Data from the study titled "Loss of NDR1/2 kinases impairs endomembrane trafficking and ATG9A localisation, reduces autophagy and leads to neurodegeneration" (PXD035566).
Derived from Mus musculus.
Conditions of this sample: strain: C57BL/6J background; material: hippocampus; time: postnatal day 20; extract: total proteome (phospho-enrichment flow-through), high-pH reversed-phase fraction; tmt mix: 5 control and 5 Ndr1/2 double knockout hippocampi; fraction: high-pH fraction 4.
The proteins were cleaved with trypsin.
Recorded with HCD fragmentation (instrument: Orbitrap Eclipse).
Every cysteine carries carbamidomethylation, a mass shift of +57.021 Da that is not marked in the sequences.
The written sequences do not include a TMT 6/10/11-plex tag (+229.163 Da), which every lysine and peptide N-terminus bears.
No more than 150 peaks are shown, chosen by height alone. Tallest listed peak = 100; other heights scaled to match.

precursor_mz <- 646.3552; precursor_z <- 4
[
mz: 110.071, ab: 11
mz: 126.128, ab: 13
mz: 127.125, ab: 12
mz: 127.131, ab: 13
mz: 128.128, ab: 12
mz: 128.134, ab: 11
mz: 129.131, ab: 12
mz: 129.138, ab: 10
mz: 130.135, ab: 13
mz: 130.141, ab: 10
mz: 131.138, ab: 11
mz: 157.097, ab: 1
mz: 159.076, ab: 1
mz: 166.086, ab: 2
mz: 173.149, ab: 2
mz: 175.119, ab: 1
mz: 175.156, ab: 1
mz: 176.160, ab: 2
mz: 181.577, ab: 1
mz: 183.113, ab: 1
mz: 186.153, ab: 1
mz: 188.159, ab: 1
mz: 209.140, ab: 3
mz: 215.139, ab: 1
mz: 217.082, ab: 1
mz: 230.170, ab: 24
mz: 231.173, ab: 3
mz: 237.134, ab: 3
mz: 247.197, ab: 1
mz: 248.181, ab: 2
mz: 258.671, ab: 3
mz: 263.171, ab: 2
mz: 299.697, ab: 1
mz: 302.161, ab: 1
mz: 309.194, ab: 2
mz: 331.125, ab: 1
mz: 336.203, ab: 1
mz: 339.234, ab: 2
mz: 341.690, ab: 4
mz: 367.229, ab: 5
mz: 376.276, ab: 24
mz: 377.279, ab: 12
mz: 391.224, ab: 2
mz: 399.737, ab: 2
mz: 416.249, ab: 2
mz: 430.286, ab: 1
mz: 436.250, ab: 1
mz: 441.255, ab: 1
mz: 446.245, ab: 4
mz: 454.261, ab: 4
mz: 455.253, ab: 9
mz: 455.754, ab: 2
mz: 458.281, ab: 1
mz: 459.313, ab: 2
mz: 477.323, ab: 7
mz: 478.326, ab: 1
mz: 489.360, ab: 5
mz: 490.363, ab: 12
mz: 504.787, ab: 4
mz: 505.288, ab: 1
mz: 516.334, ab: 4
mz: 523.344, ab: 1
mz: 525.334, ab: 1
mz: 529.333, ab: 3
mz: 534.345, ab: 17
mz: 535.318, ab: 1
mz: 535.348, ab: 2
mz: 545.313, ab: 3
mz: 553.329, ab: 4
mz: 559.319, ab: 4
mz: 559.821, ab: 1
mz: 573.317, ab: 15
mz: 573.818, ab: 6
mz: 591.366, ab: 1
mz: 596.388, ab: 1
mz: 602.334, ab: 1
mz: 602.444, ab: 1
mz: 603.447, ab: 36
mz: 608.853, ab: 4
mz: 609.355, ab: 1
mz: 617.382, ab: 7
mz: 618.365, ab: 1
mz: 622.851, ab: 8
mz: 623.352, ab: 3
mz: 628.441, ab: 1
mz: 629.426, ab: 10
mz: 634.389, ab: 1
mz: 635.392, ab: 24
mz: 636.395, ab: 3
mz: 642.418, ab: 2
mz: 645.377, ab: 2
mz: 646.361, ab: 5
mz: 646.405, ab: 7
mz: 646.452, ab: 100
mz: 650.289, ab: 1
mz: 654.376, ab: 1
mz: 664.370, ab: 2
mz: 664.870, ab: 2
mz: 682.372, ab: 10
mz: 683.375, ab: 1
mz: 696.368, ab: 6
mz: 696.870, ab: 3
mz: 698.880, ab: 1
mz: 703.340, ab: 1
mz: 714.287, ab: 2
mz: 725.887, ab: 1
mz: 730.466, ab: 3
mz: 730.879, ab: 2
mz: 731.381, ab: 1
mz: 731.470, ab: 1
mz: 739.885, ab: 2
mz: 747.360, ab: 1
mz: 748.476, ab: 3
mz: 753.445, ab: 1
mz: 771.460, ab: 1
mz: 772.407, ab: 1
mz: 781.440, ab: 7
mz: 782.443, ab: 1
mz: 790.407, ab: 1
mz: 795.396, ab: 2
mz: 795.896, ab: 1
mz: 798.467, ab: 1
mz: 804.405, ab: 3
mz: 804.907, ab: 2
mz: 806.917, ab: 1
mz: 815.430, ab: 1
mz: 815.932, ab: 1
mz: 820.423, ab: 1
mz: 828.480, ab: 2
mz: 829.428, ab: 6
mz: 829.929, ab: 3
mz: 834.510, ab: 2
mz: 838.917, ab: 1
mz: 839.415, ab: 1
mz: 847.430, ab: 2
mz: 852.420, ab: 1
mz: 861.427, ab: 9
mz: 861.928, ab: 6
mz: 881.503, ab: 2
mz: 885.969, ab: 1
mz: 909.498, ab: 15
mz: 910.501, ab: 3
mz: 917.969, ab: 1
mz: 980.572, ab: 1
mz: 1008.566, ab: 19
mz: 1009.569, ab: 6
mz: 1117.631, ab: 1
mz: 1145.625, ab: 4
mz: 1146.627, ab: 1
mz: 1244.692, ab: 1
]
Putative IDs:
- HSVEVQVHVM[Oxidation]SENILTGTK	0.99
Modifications: oxidation on M10 | Elemental formula: C106[13C]8H190N28[15N]2O35S | Calculated mass: 2581.3940 Da | Share of listed intensity explained: 64% | Cleavages seen: 18 of 18 | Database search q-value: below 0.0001 | Protein: Cytosolic acyl coenzyme A thioester hydrolase (Acot7, Q91V12) | Organism: Mus musculus | Measured neutral mass: 2581.392 Da | Order taken from the database: none
Identified fragments:
ion	m/z
imm H	110.071
reporter ion	126.128
reporter ion	127.125
reporter ion	127.131
reporter ion	128.128
reporter ion	128.134
reporter ion	129.131
reporter ion	129.138
reporter ion	130.135
reporter ion	130.141
reporter ion	131.138
internal-TG	159.076
internal-VH-CO	209.140
internal-LT	215.139
internal-SE	217.082
whole tag	230.170
whole tag isotope	231.173
internal-VH	237.134
y3-H2O++	258.671
y4-H2O++	309.194
internal-SEN	331.125
internal-VHV	336.203
a1+	339.234
b4++	341.690
b1+	367.229
y1+	376.276
y1+ isotope	377.279
b5++	391.224
b2-H2O+	436.250
b6-H2O++	446.245
b2+	454.261
b6++	455.253
b6++ isotope	455.754
y2-H2O+	459.313
y2+	477.323
y2+ isotope	478.326
b7++	504.787
b7++ isotope	505.288
y3-H2O+	516.334
a3+	525.334
y3+	534.345
b3-H2O+	535.318
y3+ isotope	535.348
b3+	553.329
b8++	573.317
b8++ isotope	573.818
y4-H2O+	617.382
y4-NH3+	618.365
b9++	622.851
b9++ isotope	623.352
y4+	635.392
y4+ isotope	636.395
a4+	654.376
b4+	682.372
b4+ isotope	683.375
b10++	696.368
b10++ isotope	696.870
y5-H2O+	730.466
b11-H2O++	730.879
b11-H2O++ isotope	731.381
y5-H2O+ isotope	731.470
b11++	739.885
y5+	748.476
a5+	753.445
b5+	781.440
b5+ isotope	782.443
b12-H2O++	795.396
b12-H2O++ isotope	795.896
b12++	804.405
b12++ isotope	804.907
b13-H2O++	852.420
b13++	861.427
b13++ isotope	861.928
a6+	881.503
b6+	909.498
b6+ isotope	910.501
b14++	917.969
a7+	980.572
b7+	1008.566
b7+ isotope	1009.569
a8+	1117.631
b8+	1145.625
b8+ isotope	1146.627
b9+	1244.692